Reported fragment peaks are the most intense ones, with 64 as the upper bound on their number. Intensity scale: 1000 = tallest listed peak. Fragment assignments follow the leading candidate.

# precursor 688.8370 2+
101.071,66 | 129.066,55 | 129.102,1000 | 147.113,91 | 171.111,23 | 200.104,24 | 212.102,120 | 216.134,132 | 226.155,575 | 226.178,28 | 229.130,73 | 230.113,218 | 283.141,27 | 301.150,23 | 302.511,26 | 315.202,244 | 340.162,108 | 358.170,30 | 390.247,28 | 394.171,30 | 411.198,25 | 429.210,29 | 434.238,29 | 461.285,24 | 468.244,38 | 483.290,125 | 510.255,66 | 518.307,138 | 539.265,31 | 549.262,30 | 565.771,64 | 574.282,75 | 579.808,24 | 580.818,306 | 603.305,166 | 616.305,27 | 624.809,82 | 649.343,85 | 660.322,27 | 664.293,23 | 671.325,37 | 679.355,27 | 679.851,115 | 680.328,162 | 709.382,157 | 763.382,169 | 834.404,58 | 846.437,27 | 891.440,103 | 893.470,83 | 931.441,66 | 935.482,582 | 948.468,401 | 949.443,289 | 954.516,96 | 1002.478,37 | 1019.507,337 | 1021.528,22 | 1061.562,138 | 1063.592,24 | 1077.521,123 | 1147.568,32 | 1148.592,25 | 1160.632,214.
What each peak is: 147.113: y1, 390.247: y3, 461.285: y4, 518.307: y5, 649.343: y6, 763.382: y7, 891.440: y8, 948.468: y9, 1019.507: y10, 510.255: y10 2+, 1147.568: y11, 574.282: y11 2+, 624.809: y12 2+, 660.322: y13 2+, 129.066: b2, 230.113: b3, 358.170: b4, 429.210: b5, 129.102: y1-H2O, 931.441: y9-NH3, 1002.478: y10-NH3, 565.771: y11-NH3 2+, 616.305: y12-NH3 2+, 212.102: b3-H2O, 340.162: b4-H2O, 411.198: b5-H2O, 101.071: a2, 680.328: precursor-NH3 2+, 283.141: int. ATQ-H2O, 301.150: int. ATQ
Peptide call: GATQAGQNMGASRK - confident
Modified residues: none; Elemental formula: C53H93N21O20S; Share of listed intensity explained: 48%; Backbone bonds with an ion: 12 of 13; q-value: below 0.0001; Order not shown by the fragments: S12-R13
Apparently also in the isolation window: SKPKPEPEPAPAK (2+, m/z 688.38): 216.134: b2, 315.202: y3, 483.290: y5, 709.382: y7, 893.470: b8, 935.482: y9, 1061.562: b10, 1160.632: y11

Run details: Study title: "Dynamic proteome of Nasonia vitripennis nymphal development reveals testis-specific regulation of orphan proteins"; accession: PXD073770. Species of origin: Nasonia vitripennis. The sample was digested using trypsin. Acquired on Q Exactive HF.